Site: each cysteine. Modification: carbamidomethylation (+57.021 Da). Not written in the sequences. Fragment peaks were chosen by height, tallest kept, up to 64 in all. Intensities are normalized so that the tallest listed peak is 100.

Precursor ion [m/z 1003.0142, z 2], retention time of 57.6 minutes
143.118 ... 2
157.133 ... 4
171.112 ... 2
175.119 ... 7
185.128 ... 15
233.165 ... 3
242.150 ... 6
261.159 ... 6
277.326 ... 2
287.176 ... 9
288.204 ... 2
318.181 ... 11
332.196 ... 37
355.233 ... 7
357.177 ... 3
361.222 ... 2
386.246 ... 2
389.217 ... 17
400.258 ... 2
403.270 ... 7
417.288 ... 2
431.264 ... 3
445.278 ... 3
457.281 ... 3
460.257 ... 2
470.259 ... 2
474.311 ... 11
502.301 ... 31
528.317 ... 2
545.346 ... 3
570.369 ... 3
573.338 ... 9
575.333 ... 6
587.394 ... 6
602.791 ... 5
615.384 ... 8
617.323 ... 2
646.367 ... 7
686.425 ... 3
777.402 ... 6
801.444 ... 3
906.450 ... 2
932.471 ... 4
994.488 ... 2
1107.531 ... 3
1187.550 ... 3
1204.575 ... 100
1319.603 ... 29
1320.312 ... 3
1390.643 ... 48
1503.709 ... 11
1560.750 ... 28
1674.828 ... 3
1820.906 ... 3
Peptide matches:
- AIFLGIADPNSEMATWVR[Methyl] [40%]
- none of these [60%]
Peak assignments: 288.204: y2 +VR[Methyl], 575.333: y4 +TW, 646.367: y5 +A, 777.402: y6 +M, 906.450: y7 +E, 1107.531: y9 +NS, 1204.575: y10 +P, 602.791: y10^2, 1319.603: y11 +D, 1390.643: y12 +A, 1503.709: y13 +I, 1560.750: y14 +G, 1820.906: y16 +FL, 185.128: b2 +AI, 332.196: b3 +F, 445.278: b4 +L, 502.301: b5 +G, 615.384: b6 +I, 686.425: b7 +A, 801.444: b8 +D, 1187.550: y10-NH3, 157.133: a2, 417.288: a4, 474.311: a5, 587.394: a6, 994.488: precursor-NH3^2, 143.118: internal LG-CO, 171.112: internal LG, 233.165: internal IF-CO, 242.150: internal GIA, 261.159: internal IF, 318.181: internal FLG, 355.233: internal LGIA, 357.177: internal GIAD, 431.264: internal IFLG

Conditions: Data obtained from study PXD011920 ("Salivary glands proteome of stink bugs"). Sample details: material: salivary glands (mature females); extract: soluble protein, trypsin digest. The digesting enzyme was trypsin. Spectra from Q Exactive Plus.